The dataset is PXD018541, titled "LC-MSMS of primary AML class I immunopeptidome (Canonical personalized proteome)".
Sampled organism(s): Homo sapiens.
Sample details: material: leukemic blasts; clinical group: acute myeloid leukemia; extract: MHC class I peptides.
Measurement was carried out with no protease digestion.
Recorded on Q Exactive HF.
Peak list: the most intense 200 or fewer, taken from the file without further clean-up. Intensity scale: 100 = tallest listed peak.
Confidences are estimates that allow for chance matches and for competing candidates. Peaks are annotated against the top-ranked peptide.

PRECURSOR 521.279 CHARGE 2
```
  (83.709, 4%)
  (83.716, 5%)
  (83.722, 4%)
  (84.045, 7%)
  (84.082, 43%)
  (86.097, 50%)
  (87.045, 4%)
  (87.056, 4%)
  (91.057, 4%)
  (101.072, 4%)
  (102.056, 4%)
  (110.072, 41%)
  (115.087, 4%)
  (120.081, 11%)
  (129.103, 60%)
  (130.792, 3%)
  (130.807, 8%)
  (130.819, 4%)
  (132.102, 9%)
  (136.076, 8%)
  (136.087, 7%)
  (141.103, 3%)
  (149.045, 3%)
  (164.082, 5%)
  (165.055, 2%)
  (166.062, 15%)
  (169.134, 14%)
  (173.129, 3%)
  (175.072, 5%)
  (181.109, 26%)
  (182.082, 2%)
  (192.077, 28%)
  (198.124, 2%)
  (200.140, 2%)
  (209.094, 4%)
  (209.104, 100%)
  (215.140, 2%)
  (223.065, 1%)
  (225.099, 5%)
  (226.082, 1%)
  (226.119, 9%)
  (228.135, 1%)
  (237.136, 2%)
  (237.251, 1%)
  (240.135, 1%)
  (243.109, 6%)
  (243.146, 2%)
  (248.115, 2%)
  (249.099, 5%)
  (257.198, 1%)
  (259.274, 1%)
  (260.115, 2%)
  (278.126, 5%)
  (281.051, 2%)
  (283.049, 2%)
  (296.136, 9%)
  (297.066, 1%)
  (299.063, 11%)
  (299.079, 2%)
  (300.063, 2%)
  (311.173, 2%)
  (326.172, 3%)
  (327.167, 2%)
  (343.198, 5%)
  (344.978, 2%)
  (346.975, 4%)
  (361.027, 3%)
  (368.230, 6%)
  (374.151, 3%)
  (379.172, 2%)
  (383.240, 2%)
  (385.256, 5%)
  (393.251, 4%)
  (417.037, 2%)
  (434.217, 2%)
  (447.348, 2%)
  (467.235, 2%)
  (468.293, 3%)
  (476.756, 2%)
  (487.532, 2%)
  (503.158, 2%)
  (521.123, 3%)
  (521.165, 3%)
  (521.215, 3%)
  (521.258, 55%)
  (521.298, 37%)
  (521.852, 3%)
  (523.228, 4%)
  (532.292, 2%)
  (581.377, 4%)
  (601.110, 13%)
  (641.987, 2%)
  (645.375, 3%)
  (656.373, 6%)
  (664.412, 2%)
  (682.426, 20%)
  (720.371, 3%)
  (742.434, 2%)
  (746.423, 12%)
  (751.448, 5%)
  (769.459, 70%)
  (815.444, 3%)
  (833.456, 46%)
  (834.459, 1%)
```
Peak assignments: 132.10 (y1 +L) | 385.26 (y3 +PR) | 532.29 (y4 +M(ox)) | 645.38 (y5 +I) | 746.42 (y6 +T) | 833.46 (y7 +S) | 209.10 (b2 +AH) | 296.14 (b3 +S) | 368.23 (y3-NH3) | 468.29 (y4-CH4SO) | 581.38 (y5-CH4SO) | 682.43 (y6-CH4SO) | 769.46 (y7-CH4SO) | 815.44 (y7-H2O) | 476.76 (y8-H2O++) | 278.13 (b3-H2O) | 379.17 (b4-H2O) | 181.11 (a2) | 86.10 (imm. L/I) | 110.07 (imm. H) | 834.46 (y7 isotope)
Suggested sequence: AHSTIM(ox)PRL (prob. 0.99)
Modified residues: oxidation on M6; Chemical formula: C44H76N14O13S; Calculated mass: 1040.5437 Da; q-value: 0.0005; Protein match: DNA replication licensing factor MCM4 (MCM4, P33991); Protein positions: 694-702; Organism: Homo sapiens; Neutral mass: 1040.543 Da; Order not shown by the fragments: A1-H2, P7-R8